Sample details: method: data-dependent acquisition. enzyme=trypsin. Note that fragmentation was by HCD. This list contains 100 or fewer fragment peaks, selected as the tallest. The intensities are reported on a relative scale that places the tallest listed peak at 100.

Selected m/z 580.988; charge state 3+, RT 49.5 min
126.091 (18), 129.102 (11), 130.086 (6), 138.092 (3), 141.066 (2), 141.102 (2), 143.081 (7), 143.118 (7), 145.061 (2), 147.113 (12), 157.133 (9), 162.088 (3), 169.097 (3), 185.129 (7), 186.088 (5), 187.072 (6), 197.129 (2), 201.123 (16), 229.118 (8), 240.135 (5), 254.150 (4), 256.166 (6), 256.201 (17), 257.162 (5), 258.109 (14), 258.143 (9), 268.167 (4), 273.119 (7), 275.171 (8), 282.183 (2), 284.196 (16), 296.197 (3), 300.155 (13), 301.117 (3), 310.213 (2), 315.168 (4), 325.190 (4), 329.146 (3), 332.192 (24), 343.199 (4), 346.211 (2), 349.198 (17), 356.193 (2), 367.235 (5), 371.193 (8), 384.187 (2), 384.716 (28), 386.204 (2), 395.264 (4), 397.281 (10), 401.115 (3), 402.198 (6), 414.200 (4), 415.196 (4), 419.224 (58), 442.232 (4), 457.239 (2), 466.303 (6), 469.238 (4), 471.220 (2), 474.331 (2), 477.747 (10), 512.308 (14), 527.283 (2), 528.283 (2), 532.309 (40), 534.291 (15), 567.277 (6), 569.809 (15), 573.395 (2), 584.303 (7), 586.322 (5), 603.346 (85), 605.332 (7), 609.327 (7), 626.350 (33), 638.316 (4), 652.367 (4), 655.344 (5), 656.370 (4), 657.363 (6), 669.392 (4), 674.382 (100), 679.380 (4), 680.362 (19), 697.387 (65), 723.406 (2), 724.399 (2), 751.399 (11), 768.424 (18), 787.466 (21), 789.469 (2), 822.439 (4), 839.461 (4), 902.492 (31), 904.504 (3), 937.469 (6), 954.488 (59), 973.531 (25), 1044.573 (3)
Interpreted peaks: {"y1 +K": 147.113, "y2 +Q": 275.171, "y2^2": 138.092, "y3 +G": 332.192, "y4 +S": 419.224, "y5 +I": 532.309, "y6 +A": 603.346, "y7 +A": 674.382, "y8 +L": 787.466, "y9 +D": 902.492, "y10 +A": 973.531, "y11 +A": 1044.573, "b2 +[+42.0106]-KL": 284.196, "b3 +L": 397.281, "b4 +D": 512.308, "b5 +N": 626.350, "b6 +A": 697.387, "b6^2": 349.198, "b7 +A": 768.424, "b7^2": 384.716, "b8 +A": 839.461, "b9 +D": 954.488, "b9^2": 477.747, "b10^2 +L": 534.291, "b11^2 +A": 569.809, "b12^2 +A": 605.332, "y1-H2O": 129.102, "y1-NH3": 130.086, "y2-H2O": 257.162, "y2-NH3": 258.143, "y3-NH3": 315.168, "y4-NH3": 402.198, "y6-NH3": 586.322, "y7-H2O": 656.370, "y7-NH3": 657.363, "b5-NH3": 609.327, "b6-H2O": 679.380, "b6-NH3": 680.362, "b7-NH3": 751.399, "b8-NH3": 822.439, "b9-NH3": 937.469, "b9-NH3^2": 469.238, "a1": 143.118, "a2": 256.201, "a6": 669.392, "int AA": 143.081, "int SG": 145.061, "int LA-CO": 157.133, "int LA": 185.129, "int NA": 186.088, "int AD": 187.072, "int IS": 201.123, "int LD": 229.118, "int LAA": 256.166, "int AAD": 258.109, "int SGQ": 273.119, "int ADL": 300.155, "int DNA": 301.117, "int AAAD": 329.146, "int AAIS": 343.199, "int AADL": 371.193, "int ISGQ": 386.204, "int LDNA": 414.200}
Ranking:
1. [+42.0106]-KLLDNAAADLAAISGQK (prob. 70%)
2. K[+42.0106]LLDNAAADLAAISGQK (prob. 25%)
Precursor neutral mass: 1739.942 Da